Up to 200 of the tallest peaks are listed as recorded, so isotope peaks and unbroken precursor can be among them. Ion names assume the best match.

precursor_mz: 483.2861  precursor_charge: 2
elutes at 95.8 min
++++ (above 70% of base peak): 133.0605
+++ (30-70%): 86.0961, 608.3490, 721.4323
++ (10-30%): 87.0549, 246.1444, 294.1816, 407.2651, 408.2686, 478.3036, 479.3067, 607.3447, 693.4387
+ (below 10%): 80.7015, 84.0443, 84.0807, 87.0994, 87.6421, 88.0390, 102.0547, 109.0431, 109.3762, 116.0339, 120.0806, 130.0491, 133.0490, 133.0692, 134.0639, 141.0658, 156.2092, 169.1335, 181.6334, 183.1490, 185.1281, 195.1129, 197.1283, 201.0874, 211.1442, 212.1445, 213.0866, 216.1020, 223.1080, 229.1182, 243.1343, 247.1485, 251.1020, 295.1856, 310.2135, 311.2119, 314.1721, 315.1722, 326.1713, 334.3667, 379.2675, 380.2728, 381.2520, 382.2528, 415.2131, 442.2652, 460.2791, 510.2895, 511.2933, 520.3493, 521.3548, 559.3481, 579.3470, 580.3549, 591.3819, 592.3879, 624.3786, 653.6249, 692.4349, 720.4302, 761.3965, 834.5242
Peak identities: 84.04 imm E-H2O, 86.10 imm L/I, 87.05 imm N, 87.10 imm L/I+i, 102.05 imm E, 116.03 y1-NH3, 133.06 y1, 134.06 y1+i, 169.13 int(PV-CO), 183.15 a2, 185.13 int(LA), 195.11 int(PP), 197.13 int(PV), 201.09 int(AE), 211.14 b2, 229.12 y2-NH3, 243.13 int(EL), 246.14 y2, 247.15 y2+i, 294.18 int(PPV), 295.19 int(PPV)+i, 310.21 int(PVL), 314.17 int(LAE), 315.17 int(LAE)+i, 379.27 a4, 381.25 int(PVLA), 407.27 b4, 478.30 int(PPVLA), 510.29 int(PVLAE), 520.35 b5, 591.38 b6, 607.34 int(PPVLAE), 692.43 a7, 720.43 b7
Rank 1: IPPVLAELN
Match confidence: 0.99
Runners-up: none in contention
PTMs: none
Chemical formula: C45H76N10O13
Precursor mass error: -1.7 ppm
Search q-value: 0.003
Peptide ends: one end was not made by the enzyme
Residues the ladder does not order: I1-P2, P3-V4

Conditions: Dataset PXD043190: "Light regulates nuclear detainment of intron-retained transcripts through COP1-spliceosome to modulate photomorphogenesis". The analysed material came from Arabidopsis thaliana. The sample: genotype: DCS2 overexpression (YFP tag); treatment: immunoprecipitation bait DCS2 (YFP tag). Proteins were cut into peptides with trypsin. Instrument: Orbitrap Fusion, HCD.